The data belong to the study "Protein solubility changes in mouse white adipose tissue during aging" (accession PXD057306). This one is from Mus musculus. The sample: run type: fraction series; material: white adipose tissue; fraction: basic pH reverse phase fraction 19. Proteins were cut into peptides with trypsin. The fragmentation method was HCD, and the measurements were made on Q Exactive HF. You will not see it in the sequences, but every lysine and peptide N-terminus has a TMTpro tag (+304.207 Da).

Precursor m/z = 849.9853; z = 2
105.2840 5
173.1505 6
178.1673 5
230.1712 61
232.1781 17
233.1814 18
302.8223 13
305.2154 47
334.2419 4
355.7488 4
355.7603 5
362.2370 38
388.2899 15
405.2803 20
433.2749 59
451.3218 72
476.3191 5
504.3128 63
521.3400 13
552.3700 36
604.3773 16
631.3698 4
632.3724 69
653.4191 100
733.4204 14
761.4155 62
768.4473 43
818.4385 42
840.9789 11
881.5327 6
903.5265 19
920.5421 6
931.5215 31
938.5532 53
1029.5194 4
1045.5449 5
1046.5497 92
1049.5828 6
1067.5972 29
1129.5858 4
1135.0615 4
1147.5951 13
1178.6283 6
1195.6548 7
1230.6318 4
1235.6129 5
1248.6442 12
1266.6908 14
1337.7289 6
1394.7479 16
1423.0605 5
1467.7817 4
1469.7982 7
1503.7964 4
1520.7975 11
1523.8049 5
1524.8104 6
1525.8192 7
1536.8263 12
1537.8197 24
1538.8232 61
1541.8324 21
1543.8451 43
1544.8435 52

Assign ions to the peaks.
| m/z | ion |
|---|---|
| 451.32 | y1 |
| 552.37 | y2 |
| 653.42 | y3 |
| 768.45 | y4 |
| 881.53 | y5 |
| 938.55 | y6 |
| 1067.60 | y7 |
| 1195.65 | y8 |
| 1266.69 | y9 |
| 1337.73 | y10 |
| 362.24 | b1 |
| 433.27 | b2 |
| 504.31 | b3 |
| 632.37 | b4 |
| 761.42 | b5 |
| 818.44 | b6 |
| 931.52 | b7 |
| 1046.55 | b8 |
| 1147.60 | b9 |
| 1248.64 | b10 |
| 920.54 | y6-H2O |
| 1049.58 | y7-H2O |
| 1178.63 | y8-NH3 |
| 1029.52 | b8-NH3 |
| 1129.59 | b9-H2O |
| 1230.63 | b10-H2O |
| 334.24 | a1 |
| 405.28 | a2 |
| 476.32 | a3 |
| 604.38 | a4 |
| 733.42 | a5 |
| 903.53 | a7 |
| 840.98 | precursor-H2O²⁺ |
| 305.22 | tag ion |

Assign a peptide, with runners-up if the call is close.
GAAQEGLDTTK
Est. probability: 0.99
Next best: none